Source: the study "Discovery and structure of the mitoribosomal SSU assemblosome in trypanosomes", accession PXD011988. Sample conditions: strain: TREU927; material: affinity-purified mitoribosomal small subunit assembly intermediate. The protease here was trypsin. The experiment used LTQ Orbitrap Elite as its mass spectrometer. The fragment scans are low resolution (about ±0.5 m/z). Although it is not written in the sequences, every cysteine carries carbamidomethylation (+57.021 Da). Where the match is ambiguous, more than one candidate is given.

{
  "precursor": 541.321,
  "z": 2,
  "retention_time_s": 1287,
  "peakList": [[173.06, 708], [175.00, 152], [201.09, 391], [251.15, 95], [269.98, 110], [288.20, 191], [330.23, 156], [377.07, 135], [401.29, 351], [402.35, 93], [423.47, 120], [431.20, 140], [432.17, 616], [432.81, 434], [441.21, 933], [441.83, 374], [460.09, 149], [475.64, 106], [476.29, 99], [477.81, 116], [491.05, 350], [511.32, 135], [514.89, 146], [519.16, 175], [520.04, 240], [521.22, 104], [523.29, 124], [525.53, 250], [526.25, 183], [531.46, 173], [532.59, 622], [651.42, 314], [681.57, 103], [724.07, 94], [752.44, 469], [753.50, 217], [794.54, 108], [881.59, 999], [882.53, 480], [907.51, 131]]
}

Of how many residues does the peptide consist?
It has 9 residues.

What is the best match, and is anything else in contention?
TVETLHLLR (confidence 0.99)

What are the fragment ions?
y7: 881.59
y7^2: 441.21
a2: 173.06
parent-18^2: 532.59
y7 isotope: 882.53
y6: 752.44
b2: 201.09
y3: 401.29
y8^2: 491.05
y5: 651.42
y6 isotope: 753.50
y2: 288.20
b5-18: 526.25
b3: 330.23
y1: 175.00
b4: 431.20
b8: 907.51
b7: 794.54
y3 isotope: 402.35

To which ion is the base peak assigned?
The peak at m/z 881.59 belongs to y7, i.e. the last 7 residues (ETLHLLR), charge 1+.

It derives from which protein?
Kinetoplast polyadenylation/uridylation factor 1 (10C8.390, Q587F7), residues 944 to 952.

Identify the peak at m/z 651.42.
The ion observed at m/z 651.42 is y5. It represents the last 5 residues (LHLLR), charge 1+.

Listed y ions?
y1, y2, y3, y5, y6, y7 and y8.